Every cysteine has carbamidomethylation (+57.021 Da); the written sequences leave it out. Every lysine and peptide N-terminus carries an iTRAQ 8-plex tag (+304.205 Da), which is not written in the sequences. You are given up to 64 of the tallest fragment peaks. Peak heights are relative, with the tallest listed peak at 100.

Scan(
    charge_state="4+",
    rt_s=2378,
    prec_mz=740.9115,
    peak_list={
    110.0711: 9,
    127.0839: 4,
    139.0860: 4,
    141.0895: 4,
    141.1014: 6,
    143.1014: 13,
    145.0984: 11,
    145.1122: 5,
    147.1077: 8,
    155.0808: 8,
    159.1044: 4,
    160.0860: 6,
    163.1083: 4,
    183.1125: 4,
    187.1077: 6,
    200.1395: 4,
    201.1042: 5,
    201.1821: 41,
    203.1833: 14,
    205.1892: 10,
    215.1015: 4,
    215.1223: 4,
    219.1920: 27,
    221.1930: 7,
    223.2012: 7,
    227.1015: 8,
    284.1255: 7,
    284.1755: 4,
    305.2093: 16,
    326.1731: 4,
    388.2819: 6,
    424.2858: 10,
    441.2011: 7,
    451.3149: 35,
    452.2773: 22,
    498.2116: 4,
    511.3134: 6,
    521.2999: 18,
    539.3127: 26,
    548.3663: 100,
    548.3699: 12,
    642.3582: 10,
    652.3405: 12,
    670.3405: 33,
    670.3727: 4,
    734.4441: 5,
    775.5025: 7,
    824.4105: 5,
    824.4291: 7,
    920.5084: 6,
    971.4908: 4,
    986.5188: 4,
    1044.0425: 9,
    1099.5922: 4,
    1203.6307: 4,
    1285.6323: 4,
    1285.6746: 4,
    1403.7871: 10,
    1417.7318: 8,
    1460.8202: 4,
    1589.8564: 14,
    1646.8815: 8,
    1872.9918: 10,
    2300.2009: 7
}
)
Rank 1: FSMPGFKGEGPEVDVNLPK - 99%
Modifications: only the fixed ones
Elemental formula: C114[13C]21H214N31[15N]3O37S
Monoisotopic mass: 2959.6245 Da
Share of listed intensity explained: 42%
Bonds covered: 16 of 18
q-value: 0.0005
Source protein: AHNAK nucleoprotein (Ahnak, E9Q616)
Neutral mass: 2959.617 Da
Order taken from the database: P4-G5, P11-E12
Annotation:
  284.1255 internal EGP
  326.1731 internal PEV
  424.2858 a1
  451.3149 y1
  452.2773 b1
  511.3134 a2
  521.2999 b2-18
  539.3127 b2
  548.3699 y2
  642.3582 a3
  652.3405 b3-18
  670.3405 b3
  734.4441 internal PGFK
  775.5025 y4
  824.4291 b5
  920.5084 internal PGFKGE
  971.4908 b6
  986.5188 b13^2+
  1044.0425 b14^2+
  1403.7871 b7
  1460.8202 b8
  1589.8564 b9
  1646.8815 b10
  1872.9918 b12
  2300.2009 b16

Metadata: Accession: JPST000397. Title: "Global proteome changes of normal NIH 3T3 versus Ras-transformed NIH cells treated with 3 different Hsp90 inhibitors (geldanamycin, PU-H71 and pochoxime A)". Material from Mus musculus was analysed. Proteins were cut into peptides with trypsin. The mass spectrometer was TripleTOF 5600.